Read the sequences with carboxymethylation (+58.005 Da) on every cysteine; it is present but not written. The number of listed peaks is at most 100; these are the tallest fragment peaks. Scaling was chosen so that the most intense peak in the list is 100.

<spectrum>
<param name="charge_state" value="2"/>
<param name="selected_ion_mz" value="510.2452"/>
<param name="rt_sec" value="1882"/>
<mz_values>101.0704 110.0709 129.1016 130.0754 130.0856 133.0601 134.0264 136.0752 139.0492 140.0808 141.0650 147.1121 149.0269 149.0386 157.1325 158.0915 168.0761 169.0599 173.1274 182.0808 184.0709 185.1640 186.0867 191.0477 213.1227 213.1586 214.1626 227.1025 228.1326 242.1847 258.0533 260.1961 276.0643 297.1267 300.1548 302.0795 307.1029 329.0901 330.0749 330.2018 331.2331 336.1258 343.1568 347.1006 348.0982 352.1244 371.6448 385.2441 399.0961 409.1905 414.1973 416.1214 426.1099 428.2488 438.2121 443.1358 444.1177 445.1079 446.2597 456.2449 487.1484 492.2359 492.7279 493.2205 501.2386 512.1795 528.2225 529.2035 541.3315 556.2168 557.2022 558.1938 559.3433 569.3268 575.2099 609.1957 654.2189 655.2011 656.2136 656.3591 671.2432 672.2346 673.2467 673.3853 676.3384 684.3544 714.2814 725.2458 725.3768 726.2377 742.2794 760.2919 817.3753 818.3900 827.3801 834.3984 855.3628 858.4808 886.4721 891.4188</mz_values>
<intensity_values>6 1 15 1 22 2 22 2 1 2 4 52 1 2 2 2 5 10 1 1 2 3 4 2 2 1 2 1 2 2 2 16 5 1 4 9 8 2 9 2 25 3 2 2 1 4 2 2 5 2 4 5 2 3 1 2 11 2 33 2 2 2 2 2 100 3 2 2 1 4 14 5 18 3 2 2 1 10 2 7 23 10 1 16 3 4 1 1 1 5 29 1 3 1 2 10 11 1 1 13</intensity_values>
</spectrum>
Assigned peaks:
- 147.1121: y(1) +K
- 260.1961: y(2) +I
- 331.2331: y(3) +A
- 446.2597: y(4) +D
- 559.3433: y(5) +L
- 673.3853: y(6) +N
- 834.3984: y(7) +C
- 891.4188: y(8) +G
- 186.0867: b(2) +QG
- 347.1006: b(3) +C
- 760.2919: b(7)
- 129.1016: y(1)-H2O
- 130.0856: y(1)-NH3
- 242.1847: y(2)-H2O
- 428.2488: y(4)-H2O
- 541.3315: y(5)-H2O
- 656.3591: y(6)-NH3
- 817.3753: y(7)-NH3
- 409.1905: y(7)-NH3++
- 168.0761: b(2)-H2O
- 169.0599: b(2)-NH3
- 329.0901: b(3)-H2O
- 330.0749: b(3)-NH3
- 443.1358: b(4)-H2O
- 444.1177: b(4)-NH3
- 556.2168: b(5)-H2O
- 557.2022: b(5)-NH3
- 671.2432: b(6)-H2O
- 742.2794: b(7)-H2O
- 855.3628: b(8)-H2O
- 101.0704: a(1)
- 158.0915: a(2)
- 501.2386: parent-H2O++
- 228.1326: int(NL)
- 276.0643: int(CN)
- 300.1548: int(LDA)
- 414.1973: int(NLDA)
Peptide: QGCNLDAIK (0.99)
Modifications: only the fixed ones
Formula: C41H70N12O16S
Explained intensity: 73%
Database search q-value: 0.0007
Protein match: Collagen alpha-1(I) chain (COL1A1, P02452)
Species: Homo sapiens
Measured neutral mass: 1018.476 Da
Specificity: one end was not made by the enzyme
Residues whose order the peaks leave open: none

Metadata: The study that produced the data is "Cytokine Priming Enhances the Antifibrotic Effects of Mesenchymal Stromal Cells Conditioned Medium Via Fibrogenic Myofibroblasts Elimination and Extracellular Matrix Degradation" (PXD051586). The sample comes from Homo sapiens. Sample details: strain: adipose-derived mesenchymal stromal cells; material: conditioned medium; treatment: none (resting); extract: proteins retained on 3 kDa filter. The proteins underwent trypsin digestion. Tandem mass spectra were obtained on Orbitrap Fusion.